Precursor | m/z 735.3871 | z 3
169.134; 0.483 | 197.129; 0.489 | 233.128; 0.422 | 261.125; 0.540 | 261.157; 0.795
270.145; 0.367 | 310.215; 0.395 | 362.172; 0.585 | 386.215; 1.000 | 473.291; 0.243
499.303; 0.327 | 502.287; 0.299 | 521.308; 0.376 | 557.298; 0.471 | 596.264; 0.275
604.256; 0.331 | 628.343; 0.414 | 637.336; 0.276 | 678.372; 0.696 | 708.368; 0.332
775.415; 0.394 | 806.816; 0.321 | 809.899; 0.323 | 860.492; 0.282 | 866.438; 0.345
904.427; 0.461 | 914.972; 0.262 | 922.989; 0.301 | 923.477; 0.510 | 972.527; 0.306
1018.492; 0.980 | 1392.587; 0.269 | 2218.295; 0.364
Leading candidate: YPVLLSNGDKVNEFEIPGGR
Reliability: highly likely
PTMs: none
Formula: C99H154N26O31
Theoretical neutral mass: 2203.1273 Da
Mass error: +5.5 ppm
Explained intensity: 40%
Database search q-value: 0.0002
Precursor neutral mass: 2203.139 Da
Matched peaks: [(386.215, "y4"), (499.303, "y5"), (628.343, "y6"), (775.415, "y7"), (1018.492, "y9"), (809.899, "y15²⁺"), (866.438, "y16²⁺"), (922.989, "y17²⁺"), (972.527, "y18²⁺"), (261.125, "b2"), (233.128, "a2"), (310.215, "PVL internal")]

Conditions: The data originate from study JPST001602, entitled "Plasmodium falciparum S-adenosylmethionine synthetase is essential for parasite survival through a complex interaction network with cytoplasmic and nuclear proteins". Sample details: organism: Plasmodium falciparum; strain: NF54; extract: streptavidin pull-down of biotinylated proteins; method: nanoLC-MS/MS Orbitrap Exploris 480 DDA positive mode. enzyme=trypsin. Fragmentation was carried out by HCD.